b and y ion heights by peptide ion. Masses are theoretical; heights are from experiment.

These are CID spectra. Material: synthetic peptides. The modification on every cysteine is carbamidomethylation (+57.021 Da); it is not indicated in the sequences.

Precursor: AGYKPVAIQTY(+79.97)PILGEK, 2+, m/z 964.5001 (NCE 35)
<pre>
292.13/3.0 "b3"
333.18/6.0 "y3"
420.22/3.0 "b4"
446.26/9.0 "y4"
464.77/2.0 "b9²⁺"
515.29/1.0 "b10²⁺"
517.28/3.0 "b5"
559.34/4.0 "y5"
616.35/11.0 "b6"
636.80/1.0 "b11²⁺"
656.40/18.0 "y6"
685.33/4.0 "b12²⁺"
687.38/22.0 "b7"
706.37/2.0 "y12²⁺"
754.89/18.0 "y13²⁺"
798.42/4.0 "b14²⁺"
800.47/36.0 "b8"
818.94/17.0 "y14²⁺"
826.93/2.0 "b15²⁺"
891.45/9.0 "b16²⁺"
899.43/11.0 "y7"
900.47/25.0 "y15²⁺"
928.53/24.0 "b9"
928.98/5.0 "y16²⁺"
1000.48/17.0 "y8"
1029.57/5.0 "b10"
1128.53/2.0 "y9"
1241.62/25.0 "y10"
1272.60/14.0 "b11"
1312.65/27.0 "y11"
1411.72/8.0 "y12"
1482.74/7.0 "b13"
1508.78/100.0 "y13"
1595.82/12.0 "b14"
1652.84/3.0 "b15"
1781.89/4.0 "b16"
</pre>

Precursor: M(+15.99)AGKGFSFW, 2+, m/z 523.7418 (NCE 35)
<pre>
205.10/47.0 "y1"
219.08/6.0 "b2"
276.10/2.0 "b3"
352.17/20.0 "y2"
386.19/1.0 "y6²⁺"
404.20/5.0 "b4"
421.70/10.0 "b8²⁺"
439.20/9.0 "y3"
450.22/2.0 "y8²⁺"
461.22/3.0 "b5"
586.27/1.0 "y4"
608.29/17.0 "b6"
643.29/3.0 "y5"
695.32/17.0 "b7"
771.38/4.0 "y6"
828.40/21.0 "y7"
842.39/100.0 "b8"
899.44/3.0 "y8"
</pre>

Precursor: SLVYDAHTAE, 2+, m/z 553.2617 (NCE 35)
<pre>
201.12/42.0 "b2"
219.10/1.0 "y2"
300.19/32.0 "b3"
320.15/3.0 "y3"
403.67/2.0 "y7²⁺"
444.22/8.0 "b8²⁺"
453.20/59.0 "y8²⁺"
457.20/10.0 "y4"
463.26/16.0 "b4"
479.74/35.0 "b9²⁺"
509.75/12.0 "y9²⁺"
528.24/12.0 "y5"
578.28/5.0 "b5"
643.27/28.0 "y6"
649.32/4.0 "b6"
786.38/4.0 "b7"
806.33/100.0 "y7"
887.43/5.0 "b8"
905.40/85.0 "y8"
958.46/37.0 "b9"
</pre>

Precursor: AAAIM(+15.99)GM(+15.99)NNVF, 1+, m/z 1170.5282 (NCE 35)
<pre>
474.24/1.0 "b5"
531.26/1.0 "b6"
678.29/3.0 "b7"
697.30/6.0 "y6"
792.34/8.0 "b8"
844.33/13.0 "y7"
906.38/15.0 "b9"
957.42/10.0 "y8"
1005.45/100.0 "b10"
1028.45/12.0 "y9"
</pre>

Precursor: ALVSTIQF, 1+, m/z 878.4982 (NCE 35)
<pre>
284.20/9.9 "b3"
294.14/5.6 "y2"
371.23/2.8 "b4"
407.23/5.6 "y3"
472.28/15.5 "b5"
508.28/5.6 "y4"
585.36/100.0 "b6"
595.31/16.9 "y5"
694.38/14.1 "y6"
713.42/66.2 "b7"
</pre>

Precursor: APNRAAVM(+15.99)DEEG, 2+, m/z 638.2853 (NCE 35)
<pre>
205.08/1.0 "y2"
334.12/2.0 "y3"
414.21/1.0 "b8²⁺"
439.24/5.0 "b4"
449.15/4.0 "y4"
471.73/13.0 "b9²⁺"
510.28/7.0 "b5"
536.25/25.0 "b10²⁺"
554.24/1.0 "y10²⁺"
581.32/18.0 "b6"
596.19/17.0 "y5"
600.77/100.0 "b11²⁺"
602.77/6.0 "y11²⁺"
680.38/36.0 "b7"
695.26/10.0 "y6"
766.29/3.0 "y7"
827.42/17.0 "b8"
837.33/2.0 "y8"
942.45/10.0 "b9"
1071.49/17.0 "b10"
1107.47/1.0 "y10"
</pre>

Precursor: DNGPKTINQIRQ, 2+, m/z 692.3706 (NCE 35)
<pre>
303.18/7.0 "y2"
416.26/6.0 "y3"
484.74/1.0 "b9²⁺"
500.80/3.0 "y8²⁺"
512.25/7.0 "b5"
541.29/1.0 "b10²⁺"
544.32/7.0 "y4"
549.32/19.0 "y9²⁺"
577.84/21.0 "y10²⁺"
613.29/4.0 "b6"
619.34/27.0 "b11²⁺"
634.86/100.0 "y11²⁺"
658.36/23.0 "y5"
726.38/4.0 "b7"
771.45/22.0 "y6"
840.42/2.0 "b8"
872.49/50.0 "y7"
968.48/2.0 "b9"
1000.59/2.0 "y8"
1081.56/3.0 "b10"
1097.64/3.0 "y9"
1237.66/4.0 "b11"
</pre>